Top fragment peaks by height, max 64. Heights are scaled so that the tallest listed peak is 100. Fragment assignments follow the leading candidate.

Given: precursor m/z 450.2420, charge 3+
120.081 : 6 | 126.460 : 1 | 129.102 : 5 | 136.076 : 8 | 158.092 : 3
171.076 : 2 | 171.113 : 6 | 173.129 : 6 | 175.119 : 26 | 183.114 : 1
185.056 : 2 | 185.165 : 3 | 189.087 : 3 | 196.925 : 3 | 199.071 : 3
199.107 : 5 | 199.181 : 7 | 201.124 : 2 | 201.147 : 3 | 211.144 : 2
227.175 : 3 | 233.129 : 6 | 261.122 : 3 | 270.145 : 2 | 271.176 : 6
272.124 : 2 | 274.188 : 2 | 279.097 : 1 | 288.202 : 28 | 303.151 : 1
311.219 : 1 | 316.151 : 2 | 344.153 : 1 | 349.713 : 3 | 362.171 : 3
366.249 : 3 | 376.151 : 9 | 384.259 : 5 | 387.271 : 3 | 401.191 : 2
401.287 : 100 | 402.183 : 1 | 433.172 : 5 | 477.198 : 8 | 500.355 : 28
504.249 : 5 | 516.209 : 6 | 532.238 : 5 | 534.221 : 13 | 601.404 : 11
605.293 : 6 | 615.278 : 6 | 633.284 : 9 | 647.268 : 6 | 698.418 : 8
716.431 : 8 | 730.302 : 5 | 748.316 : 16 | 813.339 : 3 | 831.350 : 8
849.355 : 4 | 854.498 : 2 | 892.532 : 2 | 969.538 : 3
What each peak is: {"y1 +R": 175.119, "y2 +I": 288.202, "y3 +L": 401.287, "y3^2": 201.147, "y4 +V": 500.355, "y5 +T": 601.404, "y6 +D": 716.431, "b2 +TP": 199.107, "b3 +Y": 362.171, "b4 +D": 477.198, "b5 +G": 534.221, "b6 +V": 633.284, "b7 +D": 748.316, "b8 +T": 849.355, "y1-NH3": 158.092, "y2-NH3": 271.176, "y3-NH3": 384.259, "y6-H2O": 698.418, "y6-H2O^2": 349.713, "y9-H2O": 969.538, "b5-H2O": 516.209, "b6-H2O": 615.278, "b7-H2O": 730.302, "b8-H2O": 831.350, "a2": 171.113, "a6": 605.293, "TV-CO internal": 173.129, "TV-H2O internal": 183.114, "LI-CO internal": 199.181, "TV internal": 201.124, "LI internal": 227.175, "PY-CO internal": 233.129, "PY internal": 261.122, "DGV internal": 272.124, "YD internal": 279.097, "VDT internal": 316.151, "PYD internal": 376.151, "PYDG internal": 433.172, "PYDGV internal": 532.238, "PYDGVD internal": 647.268, "imm Y": 136.076}
Sequence: TPYDGVDTVLIR (0.99)
Modified residues: none
Formula: C60H97N15O20
Error: +0.5 ppm
Species: Sordaria macrospora
Precursor neutral mass: 1347.704 Da
Order not fixed by the main ion series: T1-P2

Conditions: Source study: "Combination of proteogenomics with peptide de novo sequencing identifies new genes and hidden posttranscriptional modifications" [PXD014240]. Sample organism: Sordaria macrospora. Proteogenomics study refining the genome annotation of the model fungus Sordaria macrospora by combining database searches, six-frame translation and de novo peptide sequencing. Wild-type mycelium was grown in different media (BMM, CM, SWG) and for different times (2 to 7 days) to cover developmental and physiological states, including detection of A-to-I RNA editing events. Experimental condition: strain: R19027 (wild type); genotype: wild type; genome: PRJNA391581; material: mycelium; time: 7 days; medium: BMM liquid medium; method: trypsin digestion, pH 8. Protein cleavage by trypsin.